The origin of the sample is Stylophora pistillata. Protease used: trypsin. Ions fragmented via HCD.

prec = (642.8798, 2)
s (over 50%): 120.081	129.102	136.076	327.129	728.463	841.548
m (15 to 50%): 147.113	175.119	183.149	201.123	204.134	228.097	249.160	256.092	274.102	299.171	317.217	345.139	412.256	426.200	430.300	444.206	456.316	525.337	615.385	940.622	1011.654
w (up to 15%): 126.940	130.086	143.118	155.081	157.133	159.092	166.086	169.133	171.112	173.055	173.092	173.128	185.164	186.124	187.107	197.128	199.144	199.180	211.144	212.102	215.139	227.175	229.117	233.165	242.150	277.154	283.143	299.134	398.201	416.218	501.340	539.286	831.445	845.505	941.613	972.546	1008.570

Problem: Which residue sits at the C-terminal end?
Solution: Lysine (K).

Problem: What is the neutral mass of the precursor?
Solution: 1283.745 Da, the result of (m/z minus 1.00728) times 2.

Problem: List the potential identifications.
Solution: DGTAVLINALIGK
Confidence: 0.99
Other possibilities: none close

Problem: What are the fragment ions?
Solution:
- y1 +K, 147.113
- y2 +G, 204.134
- y3 +I, 317.217
- y4 +L, 430.300
- y5 +A, 501.340
- y6 +N, 615.385
- y7 +I, 728.463
- y8 +L, 841.548
- y9 +V, 940.622
- y10 +A, 1011.654
- b2 +DG, 173.055
- b3 +T, 274.102
- b4 +A, 345.139
- b5 +V, 444.206
- y1-H2O, 129.102
- y1-NH3, 130.086
- y2-H2O, 186.124
- y2-NH3, 187.107
- b3-H2O, 256.092
- b4-H2O, 327.129
- b5-H2O, 426.200
- b6-H2O, 539.286
- internal-AV-CO, 143.118
- internal-TA-H2O, 155.081
- internal-AV, 171.112
- internal-TA, 173.092
- internal-LI-CO, 199.180
- internal-LI, 227.175
- internal-INA, 299.171
- internal-LINA, 412.256